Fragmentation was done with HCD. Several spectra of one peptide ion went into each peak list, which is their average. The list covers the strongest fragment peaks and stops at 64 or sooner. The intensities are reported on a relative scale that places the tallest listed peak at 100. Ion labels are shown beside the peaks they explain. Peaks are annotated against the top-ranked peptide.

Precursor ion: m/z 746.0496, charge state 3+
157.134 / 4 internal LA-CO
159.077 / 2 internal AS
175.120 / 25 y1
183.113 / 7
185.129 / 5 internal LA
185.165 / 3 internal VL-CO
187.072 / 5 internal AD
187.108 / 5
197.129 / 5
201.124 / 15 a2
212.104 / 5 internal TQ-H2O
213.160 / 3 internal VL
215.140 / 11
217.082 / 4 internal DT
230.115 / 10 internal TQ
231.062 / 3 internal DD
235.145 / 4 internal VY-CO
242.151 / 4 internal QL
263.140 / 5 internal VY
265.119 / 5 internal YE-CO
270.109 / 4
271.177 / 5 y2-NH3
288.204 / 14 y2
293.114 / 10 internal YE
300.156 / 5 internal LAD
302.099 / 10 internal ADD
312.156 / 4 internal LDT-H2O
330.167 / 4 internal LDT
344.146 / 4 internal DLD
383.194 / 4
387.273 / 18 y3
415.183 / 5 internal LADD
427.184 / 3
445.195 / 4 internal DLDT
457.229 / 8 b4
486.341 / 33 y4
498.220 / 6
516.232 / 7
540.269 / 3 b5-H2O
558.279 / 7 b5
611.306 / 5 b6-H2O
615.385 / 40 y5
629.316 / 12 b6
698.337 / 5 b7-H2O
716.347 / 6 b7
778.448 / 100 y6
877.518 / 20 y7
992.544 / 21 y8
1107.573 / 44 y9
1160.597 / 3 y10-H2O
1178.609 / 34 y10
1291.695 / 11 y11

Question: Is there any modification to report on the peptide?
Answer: No modifications to list.

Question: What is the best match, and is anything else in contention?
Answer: LDLDTASTQLADDVYEVVLR
Confidence in the match: 99%
Runners-up: n/a

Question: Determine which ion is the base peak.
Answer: Identity of m/z 778.448: y6 - the last 6 residues (YEVVLR), charge 1+.

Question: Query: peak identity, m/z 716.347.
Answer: The identity of the m/z 716.347 peak is b7: the first 7 residues (LDLDTAS), charge 1+.

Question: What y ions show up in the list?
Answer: y1, y2, y3, y4, y5, y6, y7, y8, y9, y10 and y11.

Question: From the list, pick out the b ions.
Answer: b4, b5, b6 and b7.